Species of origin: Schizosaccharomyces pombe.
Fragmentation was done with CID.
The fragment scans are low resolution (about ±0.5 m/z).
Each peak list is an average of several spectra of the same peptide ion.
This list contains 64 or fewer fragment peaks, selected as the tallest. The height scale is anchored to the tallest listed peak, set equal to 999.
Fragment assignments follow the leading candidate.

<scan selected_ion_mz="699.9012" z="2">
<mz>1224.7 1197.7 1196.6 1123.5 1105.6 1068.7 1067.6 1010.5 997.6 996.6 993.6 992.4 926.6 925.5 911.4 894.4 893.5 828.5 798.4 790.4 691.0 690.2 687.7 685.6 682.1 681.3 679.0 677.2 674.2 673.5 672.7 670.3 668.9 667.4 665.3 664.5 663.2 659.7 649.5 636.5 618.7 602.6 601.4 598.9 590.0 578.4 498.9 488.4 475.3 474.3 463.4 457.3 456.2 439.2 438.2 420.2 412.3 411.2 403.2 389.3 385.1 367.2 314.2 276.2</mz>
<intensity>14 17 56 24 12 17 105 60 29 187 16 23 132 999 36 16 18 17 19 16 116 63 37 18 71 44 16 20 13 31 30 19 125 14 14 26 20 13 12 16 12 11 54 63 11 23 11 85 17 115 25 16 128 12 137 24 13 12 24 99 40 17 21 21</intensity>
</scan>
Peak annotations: 276.2 y2+ | 389.3 y3+ | 488.4 y4+ | 601.4 y5+ | 925.5 y8+ | 463.4 y8++ | 996.6 y9+ | 1067.6 y10+ | 598.9 y11++ | 403.2 b4+ | 474.3 b5+ | 911.4 b9+ | 1010.5 b10+ | 1123.5 b11+ | 314.2 b3-H2O+ | 385.1 b4-H2O+ | 456.2 b5-H2O+ | 992.4 b10-H2O+ | 691.0 prec-H2O++ | 457.3 b5-H2O+ 13C | 475.3 b5+ 13C | 602.6 y5+ 13C | 926.6 y8+ 13C | 997.6 y9+ 13C | 1068.7 y10+ 13C
Candidate: TTEAAPNLLVLTR
Conf.: high
Formula: C61H107N17O20; Calculated mass: 1397.7878 Da; Matched intensity: 69%; Cleavages seen: 8 of 12; Source protein: Phosphoglycerate mutase (gpm1, P36623)